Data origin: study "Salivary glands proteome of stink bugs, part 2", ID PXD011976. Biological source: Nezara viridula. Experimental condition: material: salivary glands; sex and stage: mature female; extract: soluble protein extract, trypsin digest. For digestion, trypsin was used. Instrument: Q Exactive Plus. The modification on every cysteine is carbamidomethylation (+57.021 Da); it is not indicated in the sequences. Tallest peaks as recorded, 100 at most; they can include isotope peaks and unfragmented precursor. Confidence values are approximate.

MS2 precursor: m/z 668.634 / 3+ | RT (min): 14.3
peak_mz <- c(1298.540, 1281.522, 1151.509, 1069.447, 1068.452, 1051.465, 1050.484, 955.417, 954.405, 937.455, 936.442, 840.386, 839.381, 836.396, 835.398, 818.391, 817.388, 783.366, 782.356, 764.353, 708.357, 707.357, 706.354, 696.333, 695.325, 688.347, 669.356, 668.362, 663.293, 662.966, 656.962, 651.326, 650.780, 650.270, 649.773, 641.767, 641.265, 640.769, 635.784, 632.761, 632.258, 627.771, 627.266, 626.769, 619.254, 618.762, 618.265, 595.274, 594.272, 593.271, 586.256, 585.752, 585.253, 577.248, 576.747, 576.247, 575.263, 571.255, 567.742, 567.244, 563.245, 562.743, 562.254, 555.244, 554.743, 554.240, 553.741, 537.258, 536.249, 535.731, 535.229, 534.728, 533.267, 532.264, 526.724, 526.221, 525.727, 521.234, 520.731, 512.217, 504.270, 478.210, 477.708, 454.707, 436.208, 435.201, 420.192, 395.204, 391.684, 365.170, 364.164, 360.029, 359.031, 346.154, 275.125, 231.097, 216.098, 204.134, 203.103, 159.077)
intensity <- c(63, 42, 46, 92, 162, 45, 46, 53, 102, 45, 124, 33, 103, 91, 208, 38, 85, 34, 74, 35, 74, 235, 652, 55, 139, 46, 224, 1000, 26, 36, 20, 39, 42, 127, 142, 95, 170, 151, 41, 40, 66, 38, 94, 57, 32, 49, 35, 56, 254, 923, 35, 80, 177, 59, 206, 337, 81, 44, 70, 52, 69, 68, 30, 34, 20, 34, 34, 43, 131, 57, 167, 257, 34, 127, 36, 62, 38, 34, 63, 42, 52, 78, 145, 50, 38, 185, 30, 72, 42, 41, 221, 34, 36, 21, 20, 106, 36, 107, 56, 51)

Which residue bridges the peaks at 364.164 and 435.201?
The spacing comes out at 71.037. That corresponds to alanine (A), residue mass 71.037.

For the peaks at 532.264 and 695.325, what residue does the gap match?
The gap amounts to 163.061; the matching residue is tyrosine (Y) at residue mass 163.063.

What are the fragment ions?
159.08 b2 | 203.10 int. TE-CO | 204.13 y2 | 216.10 int. NT | 231.10 int. TE | 275.13 int. HH | 346.15 y3-H2O | 364.16 y3 | 365.17 y3 isotope | 391.68 b7++ | 395.20 b4 | 420.19 b8++ | 435.20 y4 | 436.21 y4 isotope | 477.71 b9++ | 478.21 b9++ isotope | 504.27 a5 | 525.73 b10-H2O++ | 526.22 b10-NH3++ | 526.72 b10-NH3++ isotope | 532.26 b5 | 533.27 b5 isotope | 534.73 b10++ | 535.23 b10++ isotope | 535.73 b10++ 2nd isotope | 536.25 y5 | 537.26 int. VHHY | 575.26 y6-H2O | 576.25 y6-NH3 | 577.25 y6-NH3 isotope | 585.25 b11++ | 585.75 b11++ isotope | 586.26 b11++ 2nd isotope | 593.27 y6 | 594.27 y6 isotope | 595.27 y6 2nd isotope | 640.77 b12-H2O++ | 641.27 b12-NH3++ | 641.77 b12-NH3++ isotope | 649.77 b12++ | 650.27 b12++ isotope | 662.97 precursor-NH3+++ | 688.35 y7-H2O | 695.33 b6 | 696.33 b6 isotope | 706.35 y7 | 707.36 y7 isotope | 708.36 y7 2nd isotope | 764.35 b7-H2O | 782.36 b7 | 783.37 b7 isotope | 817.39 y8-H2O | 818.39 y8-H2O isotope | 835.40 y8 | 836.40 y8 isotope | 839.38 b8 | 840.39 b8 isotope | 936.44 y9 | 954.41 b9 | 955.42 b9 isotope | 1050.48 y10 | 1068.45 b10 | 1069.45 b10 isotope | 1281.52 b12-NH3 | 1298.54 b12

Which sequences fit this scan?
TGVHHYSGN(deam)NTELGTACGK, high

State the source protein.
Large ribosomal subunit protein eL30 (NEZAVI_LOCUS11934, A0A9P0HJZ7), residues 69 to 87.

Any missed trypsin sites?
Zero missed sites.